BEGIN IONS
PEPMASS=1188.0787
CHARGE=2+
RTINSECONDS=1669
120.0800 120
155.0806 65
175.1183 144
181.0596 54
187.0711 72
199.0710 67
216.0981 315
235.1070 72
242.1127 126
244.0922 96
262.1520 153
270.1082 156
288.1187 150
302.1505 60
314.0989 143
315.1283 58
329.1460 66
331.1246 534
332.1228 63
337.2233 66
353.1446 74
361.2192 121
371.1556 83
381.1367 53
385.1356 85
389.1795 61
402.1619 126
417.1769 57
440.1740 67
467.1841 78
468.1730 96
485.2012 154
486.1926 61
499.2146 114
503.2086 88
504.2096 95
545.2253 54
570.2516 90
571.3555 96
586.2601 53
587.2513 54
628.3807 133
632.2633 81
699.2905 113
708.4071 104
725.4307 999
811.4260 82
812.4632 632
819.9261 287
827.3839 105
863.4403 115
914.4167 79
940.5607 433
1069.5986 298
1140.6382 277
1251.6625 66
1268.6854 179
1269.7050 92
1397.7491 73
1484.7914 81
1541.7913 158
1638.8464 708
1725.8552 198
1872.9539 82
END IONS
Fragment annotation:
175.1183 → y1
262.1520 → y2
361.2192 → y3
571.3555 → y5
628.3807 → y6
725.4307 → y7
812.4632 → y8
940.5607 → y9
1069.5986 → y10
1140.6382 → y11
1268.6854 → y12
1397.7491 → y13
1541.7913 → y15
1638.8464 → y16
819.9261 → y16(2+)
863.4403 → y17(2+)
1872.9539 → y18
216.0981 → b2
331.1246 → b3
402.1619 → b4
503.2086 → b5
708.4071 → y7-17
1251.6625 → y12-17
199.0710 → b2-17
314.0989 → b3-17
385.1356 → b4-17
485.2012 → b5-18
632.2633 → b6-18
155.0806 → PG internal
187.0711 → DA internal
235.1070 → FS internal
242.1127 → SPG internal
244.0922 → QD internal
270.1082 → DAT-18 internal
288.1187 → DAT internal
315.1283 → QDA internal
329.1460 → EQA internal
371.1556 → PGSE internal
389.1795 → FSPG internal
499.2146 → PGSEQ internal
570.2516 → PGSEQA internal
120.0800 → F immonium
Rank 1: SQDATFSPGSEQAEKSPGPIVSR
Match confidence: near certain
Close rivals: n/a
Calculated mass: 2374.1401 Da | Error: +1.2 ppm | Matched intensity: 82%

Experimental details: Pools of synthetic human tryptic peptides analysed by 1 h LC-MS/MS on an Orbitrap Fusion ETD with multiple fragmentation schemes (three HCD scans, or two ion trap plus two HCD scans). Fragmentation technique: HCD. Source: synthetic peptides.